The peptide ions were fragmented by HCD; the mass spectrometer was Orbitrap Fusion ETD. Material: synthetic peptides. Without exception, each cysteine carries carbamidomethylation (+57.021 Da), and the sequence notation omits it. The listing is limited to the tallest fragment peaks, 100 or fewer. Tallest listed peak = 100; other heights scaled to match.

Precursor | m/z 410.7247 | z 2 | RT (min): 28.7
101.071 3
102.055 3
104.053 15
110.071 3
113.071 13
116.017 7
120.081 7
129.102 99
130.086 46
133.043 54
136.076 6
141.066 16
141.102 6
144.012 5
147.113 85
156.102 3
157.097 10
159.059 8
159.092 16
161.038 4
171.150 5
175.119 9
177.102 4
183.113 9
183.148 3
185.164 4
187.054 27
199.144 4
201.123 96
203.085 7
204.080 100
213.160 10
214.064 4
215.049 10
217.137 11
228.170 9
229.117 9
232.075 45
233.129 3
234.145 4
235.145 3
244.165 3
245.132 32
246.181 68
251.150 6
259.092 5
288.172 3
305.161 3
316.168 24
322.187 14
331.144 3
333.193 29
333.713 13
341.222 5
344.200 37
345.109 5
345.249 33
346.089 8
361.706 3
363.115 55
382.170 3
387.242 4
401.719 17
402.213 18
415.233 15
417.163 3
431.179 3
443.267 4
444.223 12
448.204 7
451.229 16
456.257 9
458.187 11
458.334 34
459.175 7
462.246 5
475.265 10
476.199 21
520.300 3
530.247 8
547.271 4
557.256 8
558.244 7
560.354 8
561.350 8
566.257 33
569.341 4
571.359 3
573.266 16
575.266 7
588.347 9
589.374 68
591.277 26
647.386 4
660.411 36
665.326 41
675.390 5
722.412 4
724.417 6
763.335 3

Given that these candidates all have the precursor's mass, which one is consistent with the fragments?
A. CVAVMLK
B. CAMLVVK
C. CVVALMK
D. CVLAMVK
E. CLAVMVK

Option: B; peptide: CAMLVVK. In terms of matched b and y ions, the counts are 4 for A, 10 for B, 3 for C, 6 for D and 5 for E.

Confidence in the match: confident, 99%
Identified fragments: 104.053: imm(M) | 129.102: y1-H2O | 130.086: y1-NH3 | 133.043: a1 | 147.113: y1 | 171.150: int. VV-CO | 185.164: int. LV-CO | 199.144: int. VV | 203.085: int. AM | 204.080: a2 | 213.160: int. LV | 214.064: b2-H2O | 217.137: int. ML-CO | 228.170: y2-H2O | 232.075: b2 | 245.132: int. ML | 246.181: y2 | 316.168: int. AML | 344.200: int. MLV | 345.249: y3 | 363.115: b3 | 401.719: precursor-H2O^2+ | 402.213: precursor-NH3^2+ | 443.267: int. MLVV | 448.204: a4 | 458.187: b4-H2O | 458.334: y4 | 476.199: b4 | 547.271: a5 | 557.256: b5-H2O | 575.266: b5 | 589.374: y5 | 660.411: y6